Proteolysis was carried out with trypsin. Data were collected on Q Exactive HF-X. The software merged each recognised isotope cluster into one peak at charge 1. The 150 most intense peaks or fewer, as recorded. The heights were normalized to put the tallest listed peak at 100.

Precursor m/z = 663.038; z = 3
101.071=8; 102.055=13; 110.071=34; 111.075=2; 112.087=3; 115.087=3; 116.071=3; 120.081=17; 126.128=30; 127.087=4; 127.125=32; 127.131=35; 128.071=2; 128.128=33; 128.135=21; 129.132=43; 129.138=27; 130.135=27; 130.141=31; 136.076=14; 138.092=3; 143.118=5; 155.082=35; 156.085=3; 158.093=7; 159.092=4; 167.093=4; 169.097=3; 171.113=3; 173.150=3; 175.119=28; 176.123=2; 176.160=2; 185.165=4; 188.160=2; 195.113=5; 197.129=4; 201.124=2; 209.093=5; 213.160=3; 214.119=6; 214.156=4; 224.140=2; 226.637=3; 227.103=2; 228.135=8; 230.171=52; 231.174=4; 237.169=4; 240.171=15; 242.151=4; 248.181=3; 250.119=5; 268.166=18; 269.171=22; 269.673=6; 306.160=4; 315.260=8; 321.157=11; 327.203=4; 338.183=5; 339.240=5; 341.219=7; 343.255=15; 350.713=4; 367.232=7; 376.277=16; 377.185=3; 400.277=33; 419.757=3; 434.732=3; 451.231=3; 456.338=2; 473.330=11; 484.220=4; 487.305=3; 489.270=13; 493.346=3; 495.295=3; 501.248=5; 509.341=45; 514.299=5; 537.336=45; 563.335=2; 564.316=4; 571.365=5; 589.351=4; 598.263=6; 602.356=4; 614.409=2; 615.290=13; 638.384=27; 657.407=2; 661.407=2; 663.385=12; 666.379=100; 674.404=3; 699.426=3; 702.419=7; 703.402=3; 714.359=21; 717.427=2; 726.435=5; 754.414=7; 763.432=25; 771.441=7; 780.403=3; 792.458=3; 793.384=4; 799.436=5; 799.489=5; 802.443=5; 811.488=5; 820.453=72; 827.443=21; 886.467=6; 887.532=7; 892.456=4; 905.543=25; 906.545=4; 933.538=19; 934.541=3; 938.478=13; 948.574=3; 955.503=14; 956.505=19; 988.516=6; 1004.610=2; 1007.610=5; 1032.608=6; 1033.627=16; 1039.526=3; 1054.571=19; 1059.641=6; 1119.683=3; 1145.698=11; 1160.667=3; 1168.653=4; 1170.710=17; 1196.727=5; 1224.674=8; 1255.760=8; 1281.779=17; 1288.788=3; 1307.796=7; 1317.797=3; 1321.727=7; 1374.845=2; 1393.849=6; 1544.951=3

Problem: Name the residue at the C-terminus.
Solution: Arginine, written R.

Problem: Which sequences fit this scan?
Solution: (tmt)-LGHEPGLVQLVNYYR (confidence 99%)

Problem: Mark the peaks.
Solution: {"101.071": "imm(Q)", "102.055": "imm(E)", "110.071": "imm(H)", "111.075": "imm(H) 13C", "112.087": "imm(R-NH3)", "126.128": "reporter ion", "127.087": "int. PG-CO", "127.125": "reporter ion", "127.131": "reporter ion", "128.128": "reporter ion", "128.135": "reporter ion", "129.132": "reporter ion", "129.138": "reporter ion", "130.135": "reporter ion", "130.141": "reporter ion", "136.076": "imm(Y)", "143.118": "int. GL-CO", "155.082": "int. PG", "156.085": "int. PG 13C", "158.093": "y1-NH3", "171.113": "int. GL", "175.119": "y1", "176.123": "y1 13C", "185.165": "int. LV-CO", "209.093": "int. EP-H2O", "213.160": "int. LV", "214.119": "int. VN", "214.156": "int. QL-CO", "227.103": "int. EP", "228.135": "int. VQ", "230.171": "whole tag", "231.174": "whole tag 13C", "242.151": "int. QL", "268.166": "int. PGL", "269.171": "b3(2+)", "269.673": "b3(2+) 13C", "315.260": "a1", "321.157": "y2-NH3", "327.203": "int. LVN", "338.183": "y2", "341.219": "int. LVQ", "343.255": "b1", "367.232": "int. PGLV", "377.185": "int. VNY", "400.277": "b2", "484.220": "y3-NH3", "495.295": "int. PGLVQ", "501.248": "y3", "509.341": "a3", "537.336": "b3", "598.263": "y4-NH3", "615.290": "y4", "638.384": "a4", "666.379": "b4", "714.359": "y5", "763.432": "b5", "792.458": "a6", "802.443": "b6-H2O", "820.453": "b6", "827.443": "y6", "905.543": "a7", "906.545": "a7 13C", "933.538": "b7", "934.541": "b7 13C", "938.478": "y7-NH3", "955.503": "y7", "1004.610": "a8", "1032.608": "b8", "1054.571": "y8", "1160.667": "b9", "1224.674": "y10", "1321.727": "y11"}

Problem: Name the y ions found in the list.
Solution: y1, y2, y3, y4, y5, y6, y7, y8, y10 and y11.

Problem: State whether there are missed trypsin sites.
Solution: No missed cleavages.

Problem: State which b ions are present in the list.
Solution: b1, b2, b3, b4, b5, b6, b7, b8 and b9.